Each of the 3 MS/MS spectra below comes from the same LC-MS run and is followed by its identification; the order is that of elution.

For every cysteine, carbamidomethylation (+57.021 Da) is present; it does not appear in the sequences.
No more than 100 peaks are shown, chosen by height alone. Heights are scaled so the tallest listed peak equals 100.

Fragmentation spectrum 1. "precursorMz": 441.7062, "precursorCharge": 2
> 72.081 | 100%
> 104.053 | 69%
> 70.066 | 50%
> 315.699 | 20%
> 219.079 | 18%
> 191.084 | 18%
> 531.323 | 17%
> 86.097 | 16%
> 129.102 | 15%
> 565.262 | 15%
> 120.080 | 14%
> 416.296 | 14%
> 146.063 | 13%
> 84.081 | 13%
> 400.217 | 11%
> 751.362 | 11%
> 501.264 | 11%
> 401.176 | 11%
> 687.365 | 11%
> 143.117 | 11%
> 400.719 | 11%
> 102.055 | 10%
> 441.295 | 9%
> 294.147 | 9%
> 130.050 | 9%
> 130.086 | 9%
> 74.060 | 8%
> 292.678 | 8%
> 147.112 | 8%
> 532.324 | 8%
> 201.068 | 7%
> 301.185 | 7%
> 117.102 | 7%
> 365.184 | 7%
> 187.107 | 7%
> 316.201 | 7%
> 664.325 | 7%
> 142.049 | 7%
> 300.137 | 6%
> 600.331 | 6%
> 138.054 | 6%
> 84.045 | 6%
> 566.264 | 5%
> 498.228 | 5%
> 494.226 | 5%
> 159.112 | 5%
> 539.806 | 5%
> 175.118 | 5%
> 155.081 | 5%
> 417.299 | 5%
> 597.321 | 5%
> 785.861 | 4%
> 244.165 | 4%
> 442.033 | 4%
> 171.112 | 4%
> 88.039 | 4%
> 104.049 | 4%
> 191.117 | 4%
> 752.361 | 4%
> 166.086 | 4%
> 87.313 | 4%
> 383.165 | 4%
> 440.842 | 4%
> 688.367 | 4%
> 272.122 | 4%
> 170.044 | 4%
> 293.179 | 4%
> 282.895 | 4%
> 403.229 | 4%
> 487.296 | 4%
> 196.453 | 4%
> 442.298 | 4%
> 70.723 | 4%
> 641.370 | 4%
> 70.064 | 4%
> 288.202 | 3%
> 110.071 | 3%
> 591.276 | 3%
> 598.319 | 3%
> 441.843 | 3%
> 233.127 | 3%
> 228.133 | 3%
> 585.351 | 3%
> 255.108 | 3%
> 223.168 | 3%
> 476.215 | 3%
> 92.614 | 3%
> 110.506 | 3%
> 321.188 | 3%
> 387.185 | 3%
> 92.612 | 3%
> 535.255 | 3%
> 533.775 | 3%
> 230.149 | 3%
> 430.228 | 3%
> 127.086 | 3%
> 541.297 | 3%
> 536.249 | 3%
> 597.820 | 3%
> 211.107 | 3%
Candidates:
- MSVAEAM(+15.99)K - 0.99
Peak labels: 147.112: y1, 294.147: y2, 365.184: y3, 494.226: y4, 565.262: y5, 664.325: y6, 751.362: y7, 219.079: b2, 129.102: y1-18, 130.086: y1-17, 230.149: y2-64, 301.185: y3-64, 430.228: y4-64, 476.215: y4-18, 501.264: y5-64, 600.331: y6-64, 687.365: y7-64, 201.068: b2-18, 300.137: b3-18, 191.084: a2, 272.122: int. AEA, 387.185: int. SVAE, 72.081: immonium V, 84.045: immonium E-18, 84.081: immonium K-17, 102.055: immonium E, 104.053: immonium M, 566.264: y5 iso1, 688.367: y7-64 iso1, 752.361: y7 iso1

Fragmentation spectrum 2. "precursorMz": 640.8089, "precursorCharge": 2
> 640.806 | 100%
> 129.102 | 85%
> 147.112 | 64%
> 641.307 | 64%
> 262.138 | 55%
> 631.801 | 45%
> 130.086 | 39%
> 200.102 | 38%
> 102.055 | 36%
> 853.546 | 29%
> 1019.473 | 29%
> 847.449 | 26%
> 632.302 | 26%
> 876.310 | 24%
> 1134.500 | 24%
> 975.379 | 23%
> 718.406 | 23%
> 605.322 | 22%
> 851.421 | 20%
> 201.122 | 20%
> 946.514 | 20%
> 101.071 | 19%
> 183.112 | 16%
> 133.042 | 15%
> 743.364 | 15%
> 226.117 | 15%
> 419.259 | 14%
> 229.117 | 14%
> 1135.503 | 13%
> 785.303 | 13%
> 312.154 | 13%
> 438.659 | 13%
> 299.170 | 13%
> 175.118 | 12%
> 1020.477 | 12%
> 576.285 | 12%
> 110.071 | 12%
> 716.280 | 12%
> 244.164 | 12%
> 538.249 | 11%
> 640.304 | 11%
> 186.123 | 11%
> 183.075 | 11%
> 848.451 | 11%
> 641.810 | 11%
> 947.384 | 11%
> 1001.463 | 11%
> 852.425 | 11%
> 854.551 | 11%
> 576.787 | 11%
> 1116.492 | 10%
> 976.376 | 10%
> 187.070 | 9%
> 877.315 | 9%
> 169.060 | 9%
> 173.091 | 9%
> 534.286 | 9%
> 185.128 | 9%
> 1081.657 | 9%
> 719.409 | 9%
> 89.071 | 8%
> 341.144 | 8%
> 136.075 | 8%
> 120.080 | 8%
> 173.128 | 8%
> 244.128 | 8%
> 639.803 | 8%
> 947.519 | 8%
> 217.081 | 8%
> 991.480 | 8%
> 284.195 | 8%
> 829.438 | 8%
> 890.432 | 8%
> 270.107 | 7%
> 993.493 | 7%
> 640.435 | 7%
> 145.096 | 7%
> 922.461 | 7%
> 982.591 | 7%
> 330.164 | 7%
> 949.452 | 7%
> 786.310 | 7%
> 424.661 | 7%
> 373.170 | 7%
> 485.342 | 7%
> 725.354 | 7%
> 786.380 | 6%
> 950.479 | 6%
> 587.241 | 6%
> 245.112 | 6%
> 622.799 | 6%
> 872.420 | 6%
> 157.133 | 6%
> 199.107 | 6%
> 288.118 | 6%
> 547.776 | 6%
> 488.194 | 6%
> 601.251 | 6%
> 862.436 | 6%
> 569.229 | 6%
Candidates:
- EGTALRDFEDK - 0.99
Peak labels: 147.112: y1, 262.138: y2, 538.249: y4, 922.461: y7, 993.493: y8, 547.776: y9^2, 576.285: y10^2, 187.070: b2, 288.118: b3, 743.364: b7, 890.432: b8, 1019.473: b9, 1134.500: b10, 129.102: y1-18, 130.086: y1-17, 244.128: y2-18, 245.112: y2-17, 373.170: y3-18, 169.060: b2-18, 270.107: b3-18, 341.144: b4-18, 725.354: b7-18, 872.420: b8-18, 1001.463: b9-18, 1116.492: b10-18, 102.055: a1, 862.436: a8, 991.480: a9, 631.801: precursor-18^2, 640.806: precursor^2, 120.080: immonium F, 576.787: y10^2 iso1, 632.302: precursor-18^2 iso1, 641.307: precursor^2 iso1, 641.810: precursor^2 iso2, 1020.477: b9 iso1, 1135.503: b10 iso1

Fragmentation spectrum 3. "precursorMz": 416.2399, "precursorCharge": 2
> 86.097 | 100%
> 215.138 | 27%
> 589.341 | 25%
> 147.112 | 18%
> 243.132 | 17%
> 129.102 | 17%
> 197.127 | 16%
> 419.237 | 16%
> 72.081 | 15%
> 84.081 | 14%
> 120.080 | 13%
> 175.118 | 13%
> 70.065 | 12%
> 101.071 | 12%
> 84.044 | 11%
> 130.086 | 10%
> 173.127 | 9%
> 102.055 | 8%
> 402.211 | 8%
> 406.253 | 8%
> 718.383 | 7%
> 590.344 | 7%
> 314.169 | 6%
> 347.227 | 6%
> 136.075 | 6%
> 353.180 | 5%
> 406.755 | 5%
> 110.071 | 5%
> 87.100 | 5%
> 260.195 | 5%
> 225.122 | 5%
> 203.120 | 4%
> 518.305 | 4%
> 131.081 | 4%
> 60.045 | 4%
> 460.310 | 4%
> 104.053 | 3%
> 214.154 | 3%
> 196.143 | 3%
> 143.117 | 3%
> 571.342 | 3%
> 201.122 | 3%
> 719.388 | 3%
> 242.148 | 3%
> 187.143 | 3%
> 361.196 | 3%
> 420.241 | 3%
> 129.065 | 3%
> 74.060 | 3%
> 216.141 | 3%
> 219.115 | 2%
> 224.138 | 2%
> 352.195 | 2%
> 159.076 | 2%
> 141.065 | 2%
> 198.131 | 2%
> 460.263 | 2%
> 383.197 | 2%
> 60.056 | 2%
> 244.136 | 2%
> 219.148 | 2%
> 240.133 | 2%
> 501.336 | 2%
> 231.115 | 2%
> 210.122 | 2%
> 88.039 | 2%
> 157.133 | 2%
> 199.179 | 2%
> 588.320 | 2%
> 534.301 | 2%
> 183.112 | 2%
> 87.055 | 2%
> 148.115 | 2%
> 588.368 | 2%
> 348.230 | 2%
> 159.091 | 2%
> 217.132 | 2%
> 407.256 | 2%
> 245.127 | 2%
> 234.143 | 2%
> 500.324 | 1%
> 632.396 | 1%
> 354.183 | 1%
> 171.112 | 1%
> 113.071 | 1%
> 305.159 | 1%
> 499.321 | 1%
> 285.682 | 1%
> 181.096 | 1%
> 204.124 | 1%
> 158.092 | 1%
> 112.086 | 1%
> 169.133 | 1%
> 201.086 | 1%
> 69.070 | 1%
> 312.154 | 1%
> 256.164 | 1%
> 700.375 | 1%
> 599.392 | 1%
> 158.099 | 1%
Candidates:
- LEAVPFR - 0.99
Peak labels: 175.118: y1, 419.237: y3, 518.305: y4, 589.341: y5, 718.383: y6, 243.132: b2, 314.169: b3, 158.092: y1-17, 305.159: y2-17, 402.211: y3-17, 700.375: y6-18, 225.122: b2-18, 215.138: a2, 143.117: int. AV-28, 169.133: int. VP-28, 171.112: int. AV, 197.127: int. VP, 201.086: int. EA, 217.132: int. PF-28, 245.127: int. PF, 70.065: immonium P, 72.081: immonium V, 84.044: immonium E-18, 86.097: immonium L/I, 102.055: immonium E, 112.086: immonium R-17, 120.080: immonium F, 87.100: immonium L/I iso1, 198.131: int. VP iso1, 216.141: a2 iso1, 244.136: b2 iso1, 420.241: y3 iso1, 590.344: y5 iso1, 719.388: y6 iso1

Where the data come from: Organism of origin: Sparus aurata. The peptides result from digestion with trypsin. Data were collected on Q Exactive.